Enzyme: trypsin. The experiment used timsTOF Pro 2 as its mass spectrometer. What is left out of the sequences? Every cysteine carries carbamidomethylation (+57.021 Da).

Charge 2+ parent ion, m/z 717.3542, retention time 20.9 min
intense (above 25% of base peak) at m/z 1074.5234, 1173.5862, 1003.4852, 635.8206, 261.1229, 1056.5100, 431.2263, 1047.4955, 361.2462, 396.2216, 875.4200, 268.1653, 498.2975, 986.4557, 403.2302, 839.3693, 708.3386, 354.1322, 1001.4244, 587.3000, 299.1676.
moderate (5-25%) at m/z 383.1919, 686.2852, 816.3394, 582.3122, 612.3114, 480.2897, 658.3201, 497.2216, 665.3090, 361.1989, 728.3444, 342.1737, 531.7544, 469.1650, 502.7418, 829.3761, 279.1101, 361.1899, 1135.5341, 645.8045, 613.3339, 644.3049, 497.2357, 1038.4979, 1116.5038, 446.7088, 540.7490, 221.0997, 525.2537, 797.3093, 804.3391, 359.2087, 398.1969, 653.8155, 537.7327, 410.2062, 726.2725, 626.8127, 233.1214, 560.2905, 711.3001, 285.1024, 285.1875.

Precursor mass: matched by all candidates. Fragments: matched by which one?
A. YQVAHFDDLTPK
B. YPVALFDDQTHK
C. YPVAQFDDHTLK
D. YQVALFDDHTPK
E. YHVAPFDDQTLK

C. b and y ions matched: 2 for A, 8 for B, 13 for C, 2 for D and 3 for E.

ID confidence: confident
What each peak is: y3 361.2462; y4 498.2975; y5 613.3339; y6 728.3444; y7 875.4200; y8 1003.4852; y9 1074.5234; y10 1173.5862; y10(2+) 587.3000; y11(2+) 635.8206; b2 261.1229; b4 431.2263; b11(2+) 644.3049; y4-H2O 480.2897; y8-NH3 986.4557; y9-H2O 1056.5100; y11-H2O(2+) 626.8127; a4 403.2302; precursor-H2O(2+) 708.3386; int PVA 268.1653; int PVAQ 396.2216; int DDHT 469.1650; int PVAQFD 658.3201